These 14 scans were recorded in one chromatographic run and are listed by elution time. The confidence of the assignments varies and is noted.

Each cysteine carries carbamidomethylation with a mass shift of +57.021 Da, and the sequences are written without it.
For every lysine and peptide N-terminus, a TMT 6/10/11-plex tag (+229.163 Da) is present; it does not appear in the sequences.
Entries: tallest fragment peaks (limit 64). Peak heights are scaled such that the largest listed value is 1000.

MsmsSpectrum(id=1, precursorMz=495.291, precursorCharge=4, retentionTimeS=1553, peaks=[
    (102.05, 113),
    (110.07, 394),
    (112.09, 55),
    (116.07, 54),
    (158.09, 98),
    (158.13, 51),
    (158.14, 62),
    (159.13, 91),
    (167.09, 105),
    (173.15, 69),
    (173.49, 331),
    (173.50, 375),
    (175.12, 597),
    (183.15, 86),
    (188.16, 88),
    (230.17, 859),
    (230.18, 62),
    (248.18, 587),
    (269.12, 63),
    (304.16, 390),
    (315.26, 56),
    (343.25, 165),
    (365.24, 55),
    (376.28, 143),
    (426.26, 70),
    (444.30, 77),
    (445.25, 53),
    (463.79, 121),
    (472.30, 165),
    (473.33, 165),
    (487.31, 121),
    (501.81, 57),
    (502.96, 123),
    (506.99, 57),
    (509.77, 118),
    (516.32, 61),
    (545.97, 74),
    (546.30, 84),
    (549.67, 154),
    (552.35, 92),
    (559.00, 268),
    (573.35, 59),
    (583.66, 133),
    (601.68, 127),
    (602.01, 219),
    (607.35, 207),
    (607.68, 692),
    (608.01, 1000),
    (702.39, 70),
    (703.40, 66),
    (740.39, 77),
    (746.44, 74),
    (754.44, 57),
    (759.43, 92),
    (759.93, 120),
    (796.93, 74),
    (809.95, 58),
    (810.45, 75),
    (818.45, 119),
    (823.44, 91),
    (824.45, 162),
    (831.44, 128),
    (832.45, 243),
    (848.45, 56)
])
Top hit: LETEEKKEER
Confidence: high, 99%
Assignments: 175.12 y1; 304.16 y2; 426.26 y6+++; 703.40 y7++; 502.96 y8+++; 818.45 y9++; 545.97 y9+++; 343.25 b1; 472.30 b2; 573.35 b3; 702.39 b4; 559.00 b8+++; 602.01 b9+++; 158.09 y1-NH3; 315.26 a1; 444.30 a2; 102.05 imm. E; 112.09 imm. R-NH3; 230.17 whole tag; 546.30 y9+++ M+1

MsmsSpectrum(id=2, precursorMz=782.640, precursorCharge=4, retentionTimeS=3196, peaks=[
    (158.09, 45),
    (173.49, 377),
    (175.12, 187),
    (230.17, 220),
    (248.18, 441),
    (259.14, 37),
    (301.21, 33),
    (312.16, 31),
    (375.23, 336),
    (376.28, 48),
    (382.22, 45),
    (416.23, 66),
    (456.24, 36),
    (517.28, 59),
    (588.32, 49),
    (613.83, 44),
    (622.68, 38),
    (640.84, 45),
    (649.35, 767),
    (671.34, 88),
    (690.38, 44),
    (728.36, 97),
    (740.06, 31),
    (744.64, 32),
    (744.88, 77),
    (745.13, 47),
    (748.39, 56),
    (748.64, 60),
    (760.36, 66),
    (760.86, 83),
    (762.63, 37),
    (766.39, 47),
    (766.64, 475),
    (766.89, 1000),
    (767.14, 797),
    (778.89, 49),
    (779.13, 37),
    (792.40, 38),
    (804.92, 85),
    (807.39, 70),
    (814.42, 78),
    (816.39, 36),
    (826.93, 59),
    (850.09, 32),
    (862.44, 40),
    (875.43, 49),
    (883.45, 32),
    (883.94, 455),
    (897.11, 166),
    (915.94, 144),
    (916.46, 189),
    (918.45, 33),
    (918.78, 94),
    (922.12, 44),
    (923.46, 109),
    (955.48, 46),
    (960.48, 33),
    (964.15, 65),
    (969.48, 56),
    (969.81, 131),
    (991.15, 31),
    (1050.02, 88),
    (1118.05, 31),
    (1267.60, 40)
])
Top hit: ASEASRPMM(ox)AQNPVDAPGRPEVTDVTR
Confidence: low, 50%
Other candidates: ASEASRPM(ox)MAQNPVDAPGRPEVTDVTR [low, 40%]
Positional isomers that this scan does not fully resolve.
Assignments (first sequence): 175.12 y1; 375.23 y3; 690.38 y6; 613.83 y11++; 649.35 y12++; 804.92 y15++; 301.21 b1; 517.28 b3; 588.32 b4; 416.23 b6++; 760.36 b12++; 915.94 b15++; 158.09 y1-NH3; 259.14 y2-NH3; 640.84 y12-NH3++; 814.42 b6-NH3; 456.24 b7-NH3++; 766.64 precursor-CH4SO++++; 312.16 internal PVD; 382.22 internal APGR; 230.17 whole tag; 760.86 b12++ M+1; 766.89 precursor-CH4SO++++ M+1; 767.14 precursor-CH4SO++++ M+2

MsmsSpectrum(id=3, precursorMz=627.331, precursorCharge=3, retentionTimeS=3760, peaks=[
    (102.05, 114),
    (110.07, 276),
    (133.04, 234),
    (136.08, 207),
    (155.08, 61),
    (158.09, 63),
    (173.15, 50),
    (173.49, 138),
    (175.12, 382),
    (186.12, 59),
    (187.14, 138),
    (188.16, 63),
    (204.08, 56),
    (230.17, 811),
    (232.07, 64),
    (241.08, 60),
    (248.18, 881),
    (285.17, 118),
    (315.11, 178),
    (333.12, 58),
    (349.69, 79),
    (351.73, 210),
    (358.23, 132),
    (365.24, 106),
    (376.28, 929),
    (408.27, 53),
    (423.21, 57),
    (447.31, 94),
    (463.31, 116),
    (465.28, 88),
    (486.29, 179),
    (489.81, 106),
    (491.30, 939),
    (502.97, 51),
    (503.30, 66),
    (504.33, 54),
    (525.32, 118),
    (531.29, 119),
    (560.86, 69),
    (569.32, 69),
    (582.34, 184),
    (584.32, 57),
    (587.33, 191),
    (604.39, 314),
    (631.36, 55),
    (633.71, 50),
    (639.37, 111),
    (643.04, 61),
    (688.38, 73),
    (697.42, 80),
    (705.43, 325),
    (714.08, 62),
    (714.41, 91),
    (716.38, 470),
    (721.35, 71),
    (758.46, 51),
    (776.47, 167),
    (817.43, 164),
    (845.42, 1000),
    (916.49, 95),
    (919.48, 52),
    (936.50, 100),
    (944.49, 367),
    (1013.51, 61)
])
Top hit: QQTEEVCATIDK
Confidence: high, 99%
Assignments: 376.28 y1; 491.30 y2; 604.39 y3; 705.43 y4; 776.47 y5; 936.50 y6; 358.23 b1; 486.29 b2; 587.33 b3; 716.38 b4; 845.42 b5; 944.49 b6; 758.46 y5-H2O; 569.32 b3-H2O; 688.38 a4; 817.43 a5; 916.49 a6; 204.08 internal CA-CO; 232.07 internal CA; 315.11 internal CAT-H2O; 333.12 internal CAT; 102.05 imm. E; 133.04 imm. C(cam); 230.17 whole tag

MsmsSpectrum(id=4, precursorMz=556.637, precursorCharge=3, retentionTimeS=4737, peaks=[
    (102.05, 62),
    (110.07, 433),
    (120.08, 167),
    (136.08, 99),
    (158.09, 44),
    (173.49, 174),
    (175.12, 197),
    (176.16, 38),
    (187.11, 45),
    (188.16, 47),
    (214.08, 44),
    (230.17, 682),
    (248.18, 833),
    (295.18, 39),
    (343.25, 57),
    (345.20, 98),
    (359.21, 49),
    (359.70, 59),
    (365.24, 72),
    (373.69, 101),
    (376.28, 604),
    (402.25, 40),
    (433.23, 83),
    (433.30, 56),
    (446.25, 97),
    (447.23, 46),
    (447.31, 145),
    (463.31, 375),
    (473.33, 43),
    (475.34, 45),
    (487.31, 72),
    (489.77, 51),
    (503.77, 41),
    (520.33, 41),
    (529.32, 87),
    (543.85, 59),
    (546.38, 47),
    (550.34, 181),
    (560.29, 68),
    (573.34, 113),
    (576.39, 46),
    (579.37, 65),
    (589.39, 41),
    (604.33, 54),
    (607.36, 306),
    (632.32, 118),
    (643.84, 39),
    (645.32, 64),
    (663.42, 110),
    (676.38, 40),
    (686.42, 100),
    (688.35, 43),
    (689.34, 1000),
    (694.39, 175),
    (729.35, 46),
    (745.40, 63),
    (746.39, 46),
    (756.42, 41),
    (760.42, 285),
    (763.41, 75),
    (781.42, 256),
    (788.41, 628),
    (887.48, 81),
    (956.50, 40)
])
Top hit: DTWGVVSSGSSK
Confidence: high, 99%
Assignments: 376.28 y1; 463.31 y2; 550.34 y3; 607.36 y4; 694.39 y5; 781.42 y6; 345.20 b1; 446.25 b2; 632.32 b3; 689.34 b4; 788.41 b5; 887.48 b6; 295.18 y4-H2O++; 676.38 y5-H2O; 763.41 y6-H2O; 956.50 b7-H2O; 604.33 a3; 760.42 a5; 187.11 internal VS; 230.17 whole tag

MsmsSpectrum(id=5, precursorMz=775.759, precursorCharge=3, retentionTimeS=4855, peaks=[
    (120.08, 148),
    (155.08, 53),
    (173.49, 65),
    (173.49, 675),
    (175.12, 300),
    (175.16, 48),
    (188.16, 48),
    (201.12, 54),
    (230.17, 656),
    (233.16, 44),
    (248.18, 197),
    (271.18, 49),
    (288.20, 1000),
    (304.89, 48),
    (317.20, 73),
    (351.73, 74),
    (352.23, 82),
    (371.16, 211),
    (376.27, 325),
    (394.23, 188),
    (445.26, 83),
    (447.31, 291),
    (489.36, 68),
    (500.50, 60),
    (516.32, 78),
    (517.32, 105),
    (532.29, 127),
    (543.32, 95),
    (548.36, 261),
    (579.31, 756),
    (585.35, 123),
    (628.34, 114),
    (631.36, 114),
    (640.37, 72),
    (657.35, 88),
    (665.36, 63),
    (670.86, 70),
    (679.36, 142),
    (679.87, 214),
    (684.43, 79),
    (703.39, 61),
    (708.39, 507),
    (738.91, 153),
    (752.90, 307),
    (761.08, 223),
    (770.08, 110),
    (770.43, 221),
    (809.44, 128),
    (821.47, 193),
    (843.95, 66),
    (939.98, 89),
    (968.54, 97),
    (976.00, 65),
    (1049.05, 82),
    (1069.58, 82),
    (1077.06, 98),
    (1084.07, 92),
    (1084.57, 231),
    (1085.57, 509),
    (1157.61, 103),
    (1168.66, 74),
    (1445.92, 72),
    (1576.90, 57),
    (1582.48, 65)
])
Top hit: SQSVRPGTDVTFICTAK
Confidence: high, 99%
Assignments: 376.27 y1; 447.31 y2; 548.36 y3; 708.39 y4; 821.47 y5; 968.54 y6; 1069.58 y7; 1168.66 y8; 317.20 b1; 445.26 b2; 532.29 b3; 631.36 b4; 394.23 b5++; 1157.61 b9; 579.31 b9++; 679.36 b11++; 752.90 b12++; 809.44 b13++; 939.98 b15++; 770.43 b5-NH3; 770.08 precursor-NH3+++; 155.08 internal PG; 201.12 internal VT; 371.16 internal PGTD; 120.08 imm. F; 230.17 whole tag; 679.87 b11++ M+1

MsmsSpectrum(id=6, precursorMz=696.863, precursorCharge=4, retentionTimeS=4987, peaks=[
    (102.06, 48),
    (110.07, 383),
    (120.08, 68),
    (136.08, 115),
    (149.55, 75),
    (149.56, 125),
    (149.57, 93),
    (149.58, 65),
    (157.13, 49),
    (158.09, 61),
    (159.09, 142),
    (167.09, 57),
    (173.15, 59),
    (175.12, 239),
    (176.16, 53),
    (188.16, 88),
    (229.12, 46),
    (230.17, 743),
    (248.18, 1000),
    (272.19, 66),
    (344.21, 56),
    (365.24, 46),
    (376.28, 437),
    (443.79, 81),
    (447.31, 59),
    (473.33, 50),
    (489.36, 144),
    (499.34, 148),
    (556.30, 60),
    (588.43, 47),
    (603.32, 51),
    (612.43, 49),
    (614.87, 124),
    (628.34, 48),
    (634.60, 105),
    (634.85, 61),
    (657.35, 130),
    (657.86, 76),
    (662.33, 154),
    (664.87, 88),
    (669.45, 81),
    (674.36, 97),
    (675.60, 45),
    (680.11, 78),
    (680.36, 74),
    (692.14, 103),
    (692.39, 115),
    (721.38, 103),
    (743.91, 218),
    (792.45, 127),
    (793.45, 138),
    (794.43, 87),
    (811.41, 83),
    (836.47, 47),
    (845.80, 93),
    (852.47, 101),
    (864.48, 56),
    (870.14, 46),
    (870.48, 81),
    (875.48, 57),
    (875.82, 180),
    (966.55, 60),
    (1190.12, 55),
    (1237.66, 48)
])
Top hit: AKLDNLDEEWATEHANQVSR
Confidence: fairly high, 90%
Assignments: 175.12 y1; 603.32 y5; 674.36 y6; 811.41 y7; 443.79 b4++; 614.87 b7++; 743.91 b9++; 158.09 y1-NH3; 102.06 imm. E; 110.07 imm. H; 159.09 imm. W; 230.17 whole tag

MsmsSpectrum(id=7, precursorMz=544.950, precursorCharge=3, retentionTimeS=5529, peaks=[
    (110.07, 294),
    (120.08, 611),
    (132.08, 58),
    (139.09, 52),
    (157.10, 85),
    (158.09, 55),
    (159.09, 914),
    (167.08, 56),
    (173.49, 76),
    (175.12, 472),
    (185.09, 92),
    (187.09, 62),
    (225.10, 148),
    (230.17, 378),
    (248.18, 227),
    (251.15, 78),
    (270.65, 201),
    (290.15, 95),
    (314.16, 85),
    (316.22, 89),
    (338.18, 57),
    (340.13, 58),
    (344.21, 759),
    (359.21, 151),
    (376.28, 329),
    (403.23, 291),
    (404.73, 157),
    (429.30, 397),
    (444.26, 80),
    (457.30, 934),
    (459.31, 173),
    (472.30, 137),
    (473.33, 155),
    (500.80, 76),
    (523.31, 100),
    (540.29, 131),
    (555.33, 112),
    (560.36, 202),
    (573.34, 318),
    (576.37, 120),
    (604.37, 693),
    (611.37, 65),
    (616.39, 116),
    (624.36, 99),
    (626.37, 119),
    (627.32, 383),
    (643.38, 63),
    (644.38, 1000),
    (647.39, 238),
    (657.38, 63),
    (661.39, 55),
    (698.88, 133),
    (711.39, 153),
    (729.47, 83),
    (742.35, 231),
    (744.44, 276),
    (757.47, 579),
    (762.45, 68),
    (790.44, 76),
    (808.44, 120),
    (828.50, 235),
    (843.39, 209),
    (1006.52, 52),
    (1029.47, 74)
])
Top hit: NIFWTDSHLDR
Confidence: high, 99%
Assignments: 175.12 y1; 290.15 y2; 403.23 y3; 540.29 y4; 270.65 y4++; 627.32 y5; 314.16 y5++; 742.35 y6; 843.39 y7; 1029.47 y8; 344.21 b1; 457.30 b2; 604.37 b3; 790.44 b4; 1006.52 b6; 158.09 y1-NH3; 316.22 a1; 429.30 a2; 576.37 a3; 762.45 a4; 225.10 internal SH; 251.15 internal HL; 338.18 internal SHL; 340.13 internal DSH; 110.07 imm. H; 120.08 imm. F; 159.09 imm. W; 230.17 whole tag

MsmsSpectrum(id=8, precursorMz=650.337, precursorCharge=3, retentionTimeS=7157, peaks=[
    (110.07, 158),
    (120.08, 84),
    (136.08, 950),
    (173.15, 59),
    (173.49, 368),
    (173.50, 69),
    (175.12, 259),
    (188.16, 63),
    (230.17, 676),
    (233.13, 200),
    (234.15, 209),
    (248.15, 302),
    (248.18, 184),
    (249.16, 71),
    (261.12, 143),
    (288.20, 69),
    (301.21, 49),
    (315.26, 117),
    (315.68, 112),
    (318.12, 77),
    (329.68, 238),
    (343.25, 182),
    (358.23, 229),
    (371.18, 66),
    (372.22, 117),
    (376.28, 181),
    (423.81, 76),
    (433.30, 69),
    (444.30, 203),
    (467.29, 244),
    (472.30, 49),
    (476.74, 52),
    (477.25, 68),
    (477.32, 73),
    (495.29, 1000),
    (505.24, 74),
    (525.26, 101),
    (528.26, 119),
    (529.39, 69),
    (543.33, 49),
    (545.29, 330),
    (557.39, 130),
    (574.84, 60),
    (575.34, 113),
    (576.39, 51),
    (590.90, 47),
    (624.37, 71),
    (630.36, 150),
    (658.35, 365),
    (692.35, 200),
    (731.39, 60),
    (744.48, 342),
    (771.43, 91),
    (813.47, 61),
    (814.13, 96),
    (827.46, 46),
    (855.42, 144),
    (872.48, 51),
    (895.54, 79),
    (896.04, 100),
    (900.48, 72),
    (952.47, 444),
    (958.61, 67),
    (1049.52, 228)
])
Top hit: AGHYIEPPYFPLCR
Confidence: high, 99%
Assignments: 175.12 y1; 545.29 y4; 692.35 y5; 855.42 y6; 952.47 y7; 476.74 y7++; 1049.52 y8; 525.26 y8++; 301.21 b1; 358.23 b2; 495.29 b3; 248.15 b3++; 658.35 b4; 329.68 b4++; 771.43 b5; 900.48 b6; 318.12 y2-NH3; 528.26 y4-NH3; 467.29 a3; 630.36 a4; 872.48 a6; 233.13 internal PY-CO; 261.12 internal PY; 371.18 internal PLC; 505.24 internal PPYF; 110.07 imm. H; 120.08 imm. F; 136.08 imm. Y; 230.17 whole tag

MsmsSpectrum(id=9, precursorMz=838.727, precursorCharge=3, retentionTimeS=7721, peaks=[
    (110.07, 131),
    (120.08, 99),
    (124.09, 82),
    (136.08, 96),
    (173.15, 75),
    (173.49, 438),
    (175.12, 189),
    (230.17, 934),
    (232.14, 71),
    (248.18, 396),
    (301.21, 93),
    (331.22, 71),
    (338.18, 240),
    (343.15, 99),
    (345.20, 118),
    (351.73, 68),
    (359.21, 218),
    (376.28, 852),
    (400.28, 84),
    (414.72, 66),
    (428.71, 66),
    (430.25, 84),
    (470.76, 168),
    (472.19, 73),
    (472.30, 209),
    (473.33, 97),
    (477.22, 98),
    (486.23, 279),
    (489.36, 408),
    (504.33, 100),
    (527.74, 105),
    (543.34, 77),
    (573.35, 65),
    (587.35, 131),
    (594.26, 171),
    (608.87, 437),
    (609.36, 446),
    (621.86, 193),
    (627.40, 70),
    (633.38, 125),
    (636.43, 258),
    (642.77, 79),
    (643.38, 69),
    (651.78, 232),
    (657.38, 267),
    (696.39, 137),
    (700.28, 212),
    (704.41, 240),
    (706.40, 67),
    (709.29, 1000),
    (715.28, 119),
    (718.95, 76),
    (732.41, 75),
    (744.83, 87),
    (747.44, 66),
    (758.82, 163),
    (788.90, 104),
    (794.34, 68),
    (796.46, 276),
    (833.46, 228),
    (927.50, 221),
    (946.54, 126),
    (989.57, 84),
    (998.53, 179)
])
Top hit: ELHSCDTDDDVAMCFIK
Confidence: high, 99%
Assignments: 376.28 y1; 489.36 y2; 636.43 y3; 796.46 y4; 927.50 y5; 998.53 y6; 359.21 b1; 472.30 b2; 696.39 b4; 428.71 b5++; 486.23 b6++; 594.26 b8++; 651.78 b9++; 709.29 b10++; 758.82 b11++; 794.34 b12++; 477.22 b6-H2O++; 527.74 b7-H2O++; 642.77 b9-H2O++; 700.28 b10-H2O++; 331.22 a1; 338.18 internal LHS; 110.07 imm. H; 120.08 imm. F; 230.17 whole tag

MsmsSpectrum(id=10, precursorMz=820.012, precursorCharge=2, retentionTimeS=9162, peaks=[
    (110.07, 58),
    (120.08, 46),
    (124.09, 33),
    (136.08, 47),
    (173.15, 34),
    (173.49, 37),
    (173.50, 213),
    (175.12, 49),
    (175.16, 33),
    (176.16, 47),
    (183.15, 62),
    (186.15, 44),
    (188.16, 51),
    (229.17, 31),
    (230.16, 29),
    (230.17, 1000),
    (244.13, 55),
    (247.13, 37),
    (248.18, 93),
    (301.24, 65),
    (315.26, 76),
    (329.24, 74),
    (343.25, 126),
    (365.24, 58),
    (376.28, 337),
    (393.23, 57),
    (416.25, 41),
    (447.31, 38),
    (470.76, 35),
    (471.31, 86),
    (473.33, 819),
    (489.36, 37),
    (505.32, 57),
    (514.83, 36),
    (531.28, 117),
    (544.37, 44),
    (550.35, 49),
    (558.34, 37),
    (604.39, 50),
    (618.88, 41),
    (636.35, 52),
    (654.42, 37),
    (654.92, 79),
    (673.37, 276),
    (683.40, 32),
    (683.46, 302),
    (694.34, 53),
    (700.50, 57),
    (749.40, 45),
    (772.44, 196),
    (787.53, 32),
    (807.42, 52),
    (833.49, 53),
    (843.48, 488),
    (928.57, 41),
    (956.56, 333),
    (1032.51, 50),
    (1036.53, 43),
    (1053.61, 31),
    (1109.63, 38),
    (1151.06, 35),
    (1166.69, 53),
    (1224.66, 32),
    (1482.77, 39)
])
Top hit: LQSDVAIPIPK
Confidence: high, 99%
Assignments: 376.28 y1; 473.33 y2; 683.46 y4; 343.25 b1; 471.31 b2; 558.34 b3; 673.37 b4; 772.44 b5; 843.48 b6; 956.56 b7; 1053.61 b8; 1166.69 b9; 315.26 a1; 928.57 a7; 230.17 whole tag
Further peaks fit a co-eluting peptide: WDYLTQVEK/2 at m/z 820.46, with 505.32 y2; 531.28 b2; 604.39 y3; 694.34 b3; 807.42 b4; 833.49 y5; 1036.53 b6; 1109.63 y7; 1224.66 y8

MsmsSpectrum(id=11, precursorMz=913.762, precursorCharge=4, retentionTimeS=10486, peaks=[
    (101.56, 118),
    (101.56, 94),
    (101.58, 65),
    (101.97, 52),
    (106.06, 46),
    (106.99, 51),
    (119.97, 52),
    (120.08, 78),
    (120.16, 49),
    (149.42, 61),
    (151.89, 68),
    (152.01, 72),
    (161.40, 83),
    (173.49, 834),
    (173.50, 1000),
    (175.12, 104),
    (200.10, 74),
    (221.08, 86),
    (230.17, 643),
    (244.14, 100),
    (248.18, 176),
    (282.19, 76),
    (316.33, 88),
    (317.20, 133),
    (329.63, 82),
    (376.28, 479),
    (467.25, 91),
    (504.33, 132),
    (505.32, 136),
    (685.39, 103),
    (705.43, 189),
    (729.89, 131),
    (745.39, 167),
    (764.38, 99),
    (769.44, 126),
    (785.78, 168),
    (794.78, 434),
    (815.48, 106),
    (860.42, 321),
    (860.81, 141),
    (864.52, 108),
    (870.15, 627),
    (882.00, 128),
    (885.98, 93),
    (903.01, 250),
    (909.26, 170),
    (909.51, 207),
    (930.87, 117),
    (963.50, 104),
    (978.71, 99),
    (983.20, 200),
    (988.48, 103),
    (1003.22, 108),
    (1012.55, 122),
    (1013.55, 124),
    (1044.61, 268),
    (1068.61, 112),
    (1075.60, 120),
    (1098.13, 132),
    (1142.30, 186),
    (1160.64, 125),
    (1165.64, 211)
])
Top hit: SLGEEDQVTLRPLEEVKPEPLESLEK
Confidence: fairly high, 90%
Assignments: 376.28 y1; 505.32 y2; 705.43 y4; 1044.61 y7; 1098.13 y15++; 317.20 b1; 745.39 b5; 860.42 b6; 988.48 b7; 963.50 b15++; 794.78 b17+++; 870.15 b19+++; 983.20 b22+++; 909.26 precursor-H2O++++; 909.51 precursor-NH3++++; 230.17 whole tag

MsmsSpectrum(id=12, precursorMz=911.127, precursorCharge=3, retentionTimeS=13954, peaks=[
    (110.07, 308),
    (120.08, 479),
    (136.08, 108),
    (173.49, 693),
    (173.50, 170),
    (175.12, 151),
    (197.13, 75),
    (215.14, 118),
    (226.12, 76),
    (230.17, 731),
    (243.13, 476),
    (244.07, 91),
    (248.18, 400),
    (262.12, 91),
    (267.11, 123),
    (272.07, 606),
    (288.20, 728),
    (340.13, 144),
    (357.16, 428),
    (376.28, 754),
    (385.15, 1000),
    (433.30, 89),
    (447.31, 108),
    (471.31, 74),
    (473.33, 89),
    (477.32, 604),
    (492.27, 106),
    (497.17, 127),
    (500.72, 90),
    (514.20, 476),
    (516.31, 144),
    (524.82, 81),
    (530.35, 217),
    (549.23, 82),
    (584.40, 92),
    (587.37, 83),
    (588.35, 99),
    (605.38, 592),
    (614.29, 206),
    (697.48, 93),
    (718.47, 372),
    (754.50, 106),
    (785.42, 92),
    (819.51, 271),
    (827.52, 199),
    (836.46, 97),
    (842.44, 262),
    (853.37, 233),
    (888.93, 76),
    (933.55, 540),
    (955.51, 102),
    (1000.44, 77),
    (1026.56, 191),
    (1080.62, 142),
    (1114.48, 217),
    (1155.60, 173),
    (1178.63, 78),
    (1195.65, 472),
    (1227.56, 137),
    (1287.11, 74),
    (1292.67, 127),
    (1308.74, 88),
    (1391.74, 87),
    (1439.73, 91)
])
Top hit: FDSCNFNLIVHEAIGPGDLDLR
Confidence: high, 99%
Assignments: 175.12 y1; 288.20 y2; 516.31 y4; 785.42 y7; 842.44 y8; 955.51 y9; 1026.56 y10; 1155.60 y11; 1292.67 y12; 1391.74 y13; 492.27 b2; 853.37 b5; 1000.44 b6; 1114.48 b7; 1227.56 b8; 1439.73 b10; 888.93 b13++; 110.07 imm. H; 120.08 imm. F; 230.17 whole tag

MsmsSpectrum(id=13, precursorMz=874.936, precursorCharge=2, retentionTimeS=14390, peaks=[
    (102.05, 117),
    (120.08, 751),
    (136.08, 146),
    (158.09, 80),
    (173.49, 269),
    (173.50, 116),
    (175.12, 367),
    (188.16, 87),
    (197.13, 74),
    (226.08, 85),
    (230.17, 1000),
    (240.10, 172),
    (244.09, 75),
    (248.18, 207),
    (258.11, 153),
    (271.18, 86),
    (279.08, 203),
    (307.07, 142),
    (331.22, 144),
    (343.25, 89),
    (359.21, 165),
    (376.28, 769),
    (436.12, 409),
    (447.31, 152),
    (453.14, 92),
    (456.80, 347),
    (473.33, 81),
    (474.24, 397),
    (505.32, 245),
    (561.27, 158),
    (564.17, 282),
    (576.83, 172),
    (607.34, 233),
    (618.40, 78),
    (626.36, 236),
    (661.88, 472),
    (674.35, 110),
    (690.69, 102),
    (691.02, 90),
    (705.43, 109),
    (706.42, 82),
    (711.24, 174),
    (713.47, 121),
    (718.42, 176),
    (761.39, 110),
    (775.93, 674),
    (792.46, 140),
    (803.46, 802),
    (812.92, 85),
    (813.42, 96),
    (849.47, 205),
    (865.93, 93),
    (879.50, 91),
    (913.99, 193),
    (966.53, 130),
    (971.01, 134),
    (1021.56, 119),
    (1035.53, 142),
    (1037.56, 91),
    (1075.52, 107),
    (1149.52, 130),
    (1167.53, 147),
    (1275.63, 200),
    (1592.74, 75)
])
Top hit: EDSLSDFGSFFLR
Confidence: high, 99%
Assignments: 175.12 y1; 1075.52 y9; 1275.63 y11; 359.21 b1; 474.24 b2; 561.27 b3; 674.35 b4; 761.39 b5; 1167.53 b9; 158.09 y1-NH3; 271.18 y2-NH3; 1149.52 b9-H2O; 331.22 a1; 865.93 precursor-H2O++; 102.05 imm. E; 120.08 imm. F; 230.17 whole tag

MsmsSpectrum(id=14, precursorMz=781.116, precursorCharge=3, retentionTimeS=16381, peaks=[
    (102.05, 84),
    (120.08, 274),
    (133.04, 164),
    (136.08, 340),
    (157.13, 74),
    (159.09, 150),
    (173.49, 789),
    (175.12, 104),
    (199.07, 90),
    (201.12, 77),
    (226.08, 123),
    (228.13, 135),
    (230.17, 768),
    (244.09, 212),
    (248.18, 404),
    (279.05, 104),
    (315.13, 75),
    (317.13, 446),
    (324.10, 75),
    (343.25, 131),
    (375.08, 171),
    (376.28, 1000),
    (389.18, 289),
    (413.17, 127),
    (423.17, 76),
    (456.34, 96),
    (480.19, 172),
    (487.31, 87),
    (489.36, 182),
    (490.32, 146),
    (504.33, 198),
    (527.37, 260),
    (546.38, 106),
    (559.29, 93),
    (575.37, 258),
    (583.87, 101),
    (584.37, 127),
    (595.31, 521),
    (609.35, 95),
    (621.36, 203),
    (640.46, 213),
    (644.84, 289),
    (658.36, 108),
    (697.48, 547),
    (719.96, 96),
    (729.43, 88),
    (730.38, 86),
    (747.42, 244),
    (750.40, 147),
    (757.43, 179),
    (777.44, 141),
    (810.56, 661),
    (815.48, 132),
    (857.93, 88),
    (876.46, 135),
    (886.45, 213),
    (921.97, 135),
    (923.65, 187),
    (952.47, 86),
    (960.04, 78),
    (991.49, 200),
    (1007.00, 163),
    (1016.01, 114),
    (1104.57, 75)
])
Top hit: ILAIGLINEALDEGDAQK
Confidence: high, 99%
Assignments: 376.28 y1; 504.33 y2; 575.37 y3; 747.42 y5; 876.46 y6; 991.49 y7; 1104.57 y8; 343.25 b1; 456.34 b2; 527.37 b3; 640.46 b4; 697.48 b5; 810.56 b6; 923.65 b7; 487.31 y2-NH3; 244.09 internal GDA; 315.13 internal NEA; 102.05 imm. E; 230.17 whole tag

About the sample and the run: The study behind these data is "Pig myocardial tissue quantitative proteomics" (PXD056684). Source organism: Sus scrofa domesticus. Sample conditions: strain: Large White; material: myocardial tissue. enzyme=trypsin. Setup: Orbitrap Fusion, HCD.